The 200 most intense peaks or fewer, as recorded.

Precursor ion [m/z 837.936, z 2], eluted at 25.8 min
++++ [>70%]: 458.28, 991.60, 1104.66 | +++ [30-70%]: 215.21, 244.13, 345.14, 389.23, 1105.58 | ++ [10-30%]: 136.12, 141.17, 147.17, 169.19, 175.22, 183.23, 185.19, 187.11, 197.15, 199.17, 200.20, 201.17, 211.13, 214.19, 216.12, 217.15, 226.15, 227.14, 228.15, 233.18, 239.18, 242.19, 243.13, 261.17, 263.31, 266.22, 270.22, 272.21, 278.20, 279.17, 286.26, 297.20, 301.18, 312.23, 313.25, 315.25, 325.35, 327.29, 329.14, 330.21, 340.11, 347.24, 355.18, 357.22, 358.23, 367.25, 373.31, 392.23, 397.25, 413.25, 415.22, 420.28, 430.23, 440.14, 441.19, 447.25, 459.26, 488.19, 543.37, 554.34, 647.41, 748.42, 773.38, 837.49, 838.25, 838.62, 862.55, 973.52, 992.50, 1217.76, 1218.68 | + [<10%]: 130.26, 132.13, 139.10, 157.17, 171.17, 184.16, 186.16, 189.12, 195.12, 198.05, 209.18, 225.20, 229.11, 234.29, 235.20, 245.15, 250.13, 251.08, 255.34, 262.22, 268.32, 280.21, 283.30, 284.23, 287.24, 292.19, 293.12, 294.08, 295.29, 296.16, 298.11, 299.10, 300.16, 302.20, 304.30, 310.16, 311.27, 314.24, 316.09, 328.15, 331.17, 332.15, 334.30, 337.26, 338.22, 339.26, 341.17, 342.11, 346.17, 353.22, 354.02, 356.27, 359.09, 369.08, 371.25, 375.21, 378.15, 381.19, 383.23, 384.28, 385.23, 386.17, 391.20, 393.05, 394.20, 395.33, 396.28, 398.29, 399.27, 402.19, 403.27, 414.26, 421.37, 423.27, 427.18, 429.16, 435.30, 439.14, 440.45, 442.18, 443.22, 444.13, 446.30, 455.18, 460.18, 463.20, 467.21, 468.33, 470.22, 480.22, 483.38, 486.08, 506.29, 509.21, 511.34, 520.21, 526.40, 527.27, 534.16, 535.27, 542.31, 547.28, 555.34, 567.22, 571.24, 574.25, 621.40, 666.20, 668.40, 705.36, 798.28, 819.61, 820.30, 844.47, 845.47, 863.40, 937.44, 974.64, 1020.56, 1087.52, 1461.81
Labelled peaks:
175.22 y1
420.28 y4
647.41 y6
748.42 y7
862.55 y8
991.60 y9
1104.66 y10
1217.76 y11
215.21 b2
330.21 b3
458.28 b4
157.17 y1-H2O
315.25 y3-H2O
403.27 y4-NH3
844.47 y8-H2O
973.52 y9-H2O
197.15 b2-H2O
312.23 b3-H2O
440.45 b4-H2O
441.19 b4-NH3
554.34 b5-NH3
543.37 a5
459.26 b4 M+1
863.40 y8 M+1
992.50 y9 M+1
1105.58 y10 M+1
1218.68 y11 M+1
Proposed sequence: ITDQIIENTNISSAR, confident
Modifications: none
Molecular formula: C69H119N21O27
Explained intensity: 26%
Bond coverage: 10 of 14
Neutral mass: 1673.857 Da

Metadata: Organism(s): Apis mellifera. Sample conditions: material: hemocytes; extract: cell-surface tryptic shaving peptides. Proteins were subjected to digestion with trypsin. The instrument in this experiment was Orbitrap Exploris 240; ions were fragmented by HCD. Fragment m/z values are accurate only to about 0.5.